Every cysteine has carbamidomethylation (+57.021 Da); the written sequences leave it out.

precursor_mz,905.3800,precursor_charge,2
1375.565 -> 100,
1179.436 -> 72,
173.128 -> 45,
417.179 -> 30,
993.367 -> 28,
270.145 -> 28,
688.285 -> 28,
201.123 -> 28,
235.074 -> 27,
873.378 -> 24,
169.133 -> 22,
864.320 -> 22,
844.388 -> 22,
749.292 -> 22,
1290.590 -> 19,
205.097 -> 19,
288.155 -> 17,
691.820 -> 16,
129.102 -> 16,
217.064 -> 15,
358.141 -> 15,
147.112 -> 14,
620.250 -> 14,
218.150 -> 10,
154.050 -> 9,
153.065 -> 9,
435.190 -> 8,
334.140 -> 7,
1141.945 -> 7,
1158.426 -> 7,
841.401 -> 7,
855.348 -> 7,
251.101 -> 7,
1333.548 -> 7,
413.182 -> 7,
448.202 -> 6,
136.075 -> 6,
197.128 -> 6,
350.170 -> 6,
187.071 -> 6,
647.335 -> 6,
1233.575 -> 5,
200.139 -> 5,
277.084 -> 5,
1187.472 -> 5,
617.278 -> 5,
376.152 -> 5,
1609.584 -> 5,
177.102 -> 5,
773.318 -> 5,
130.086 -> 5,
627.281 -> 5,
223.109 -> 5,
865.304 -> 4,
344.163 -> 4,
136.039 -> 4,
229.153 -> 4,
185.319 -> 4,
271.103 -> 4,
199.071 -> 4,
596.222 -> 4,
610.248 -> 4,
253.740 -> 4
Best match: SISM[Oxidation]PVWEDEGDDDAK
Assignment confidence: near certain
Mass error: +2.4 ppm
Ion assignments:
  1375.565 y12
  1179.436 y10
  173.128 a2
  417.179 b4-H2O
  993.367 y9
  270.145 b3-H2O
  688.285 y12^2+
  201.123 b2
  235.074 int. SM[Oxidation]
  873.378 parent-CH4SO^2+
  169.133 int. PV-CO
  864.320 y8
  749.292 y7
  288.155 b3
  129.102 y1-H2O
  217.064 int. SM[Oxidation]-H2O
  147.112 y1
  620.250 y6
  218.150 y2
  435.190 b4
  448.202 y4
  197.128 int. PV
  187.071 int. EG
  200.139 y2-H2O
  130.086 y1-NH3
  344.163 int. M[Oxidation]PV

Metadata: Sampled organism(s): Homo sapiens. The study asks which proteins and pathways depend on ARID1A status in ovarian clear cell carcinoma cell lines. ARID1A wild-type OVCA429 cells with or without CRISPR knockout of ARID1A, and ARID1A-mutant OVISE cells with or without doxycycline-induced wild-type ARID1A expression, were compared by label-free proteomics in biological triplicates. Experimental condition: material: cultured cells; medium: RPMI 1640 with 10% fetal calf serum. The experiment used HCD for fragmentation.